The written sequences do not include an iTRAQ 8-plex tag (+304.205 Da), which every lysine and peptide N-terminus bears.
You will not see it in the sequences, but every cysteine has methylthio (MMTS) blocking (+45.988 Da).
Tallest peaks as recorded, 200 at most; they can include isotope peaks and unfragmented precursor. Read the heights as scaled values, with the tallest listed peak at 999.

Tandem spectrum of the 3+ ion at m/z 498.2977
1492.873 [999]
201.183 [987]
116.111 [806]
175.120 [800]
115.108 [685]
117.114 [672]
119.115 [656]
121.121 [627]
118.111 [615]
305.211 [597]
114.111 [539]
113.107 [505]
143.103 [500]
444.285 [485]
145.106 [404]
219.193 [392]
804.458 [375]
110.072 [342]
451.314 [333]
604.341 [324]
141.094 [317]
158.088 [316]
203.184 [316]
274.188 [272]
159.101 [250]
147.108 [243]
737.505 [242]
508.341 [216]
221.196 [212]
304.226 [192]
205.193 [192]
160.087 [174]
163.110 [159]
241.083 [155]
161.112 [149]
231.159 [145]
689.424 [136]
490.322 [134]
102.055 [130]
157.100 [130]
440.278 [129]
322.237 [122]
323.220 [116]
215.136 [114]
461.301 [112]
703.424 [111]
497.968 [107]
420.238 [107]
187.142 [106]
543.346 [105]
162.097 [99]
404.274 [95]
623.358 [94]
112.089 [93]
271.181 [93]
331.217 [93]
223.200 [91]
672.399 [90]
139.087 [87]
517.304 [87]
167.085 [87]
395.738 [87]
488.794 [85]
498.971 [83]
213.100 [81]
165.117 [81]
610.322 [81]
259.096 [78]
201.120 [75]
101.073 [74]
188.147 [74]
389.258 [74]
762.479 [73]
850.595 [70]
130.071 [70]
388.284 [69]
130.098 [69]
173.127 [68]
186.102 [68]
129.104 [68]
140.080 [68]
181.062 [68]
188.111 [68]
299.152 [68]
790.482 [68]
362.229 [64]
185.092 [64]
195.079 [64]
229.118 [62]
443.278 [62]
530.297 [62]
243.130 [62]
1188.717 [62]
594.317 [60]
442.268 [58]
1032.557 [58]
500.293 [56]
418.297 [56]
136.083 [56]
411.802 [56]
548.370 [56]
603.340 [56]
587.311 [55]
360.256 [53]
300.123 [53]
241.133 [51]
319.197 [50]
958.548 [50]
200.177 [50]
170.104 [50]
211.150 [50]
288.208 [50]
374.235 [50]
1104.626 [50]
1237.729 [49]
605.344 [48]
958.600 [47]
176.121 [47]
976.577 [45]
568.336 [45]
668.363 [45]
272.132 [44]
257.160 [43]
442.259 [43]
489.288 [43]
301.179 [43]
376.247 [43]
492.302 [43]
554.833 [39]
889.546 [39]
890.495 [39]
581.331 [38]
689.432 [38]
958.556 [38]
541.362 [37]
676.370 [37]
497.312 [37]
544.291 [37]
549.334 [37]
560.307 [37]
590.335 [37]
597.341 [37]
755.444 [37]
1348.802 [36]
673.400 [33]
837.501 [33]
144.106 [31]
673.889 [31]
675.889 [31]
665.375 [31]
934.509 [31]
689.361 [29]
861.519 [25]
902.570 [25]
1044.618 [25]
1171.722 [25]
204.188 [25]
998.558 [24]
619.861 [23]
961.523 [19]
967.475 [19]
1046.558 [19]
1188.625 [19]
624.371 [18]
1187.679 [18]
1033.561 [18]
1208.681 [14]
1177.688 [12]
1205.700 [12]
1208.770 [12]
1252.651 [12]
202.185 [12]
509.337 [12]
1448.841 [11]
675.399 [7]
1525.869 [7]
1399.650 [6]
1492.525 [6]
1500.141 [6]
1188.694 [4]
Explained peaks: 175.120 y1; 288.208 y2; 389.258 y3; 517.304 y4; 604.341 y5; 804.458 y7; 1032.557 y9; 231.159 b1 2+; 689.424 b3; 790.482 b4; 395.738 b4 2+; 889.546 b5; 976.577 b6; 488.794 b6 2+; 1104.626 b7; 1205.700 b8; 603.340 b8 2+; 271.181 y2-NH3; 587.311 y5-NH3; 543.346 b2-NH3; 672.399 b3-NH3; 958.548 b6-H2O; 1187.679 b8-H2O; 762.479 a4; 1177.688 a8; 492.302 precursor-H2O 3+; 1492.873 precursor; 102.055 Imm-E; 305.211 tag ion; 113.107 tag reporter; 114.111 tag reporter; 115.108 tag reporter; 116.111 tag reporter; 117.114 tag reporter; 118.111 tag reporter; 119.115 tag reporter; 121.121 tag reporter; 176.121 y1 M+1; 605.344 y5 M+1; 673.400 b3-NH3 M+1; 1033.561 y9 M+1
Sequence: RVETVSQTLR
Match confidence: near certain, 99%
Molecular formula: C56[13C]7H113N20[15N]O20
Monoisotopic mass: 1491.8676 Da
Mass error: +2.5 ppm
Matched intensity: 43%
Cleavages seen: 8 of 9
Source protein: Rho GTPase-activating protein 18 (ARHGAP18, Q8N392)
Position in protein: 151-160

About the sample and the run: Source species: Homo sapiens. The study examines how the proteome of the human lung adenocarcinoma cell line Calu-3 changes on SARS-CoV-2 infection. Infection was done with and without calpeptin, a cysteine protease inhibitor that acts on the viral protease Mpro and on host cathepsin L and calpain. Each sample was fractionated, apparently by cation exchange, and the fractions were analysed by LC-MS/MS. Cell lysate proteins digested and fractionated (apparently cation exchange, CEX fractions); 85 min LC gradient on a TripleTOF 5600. The sample: strain: Calu-3; material: cells. Proteins were proteolysed with trypsin. The spectra were recorded on TripleTOF 5600.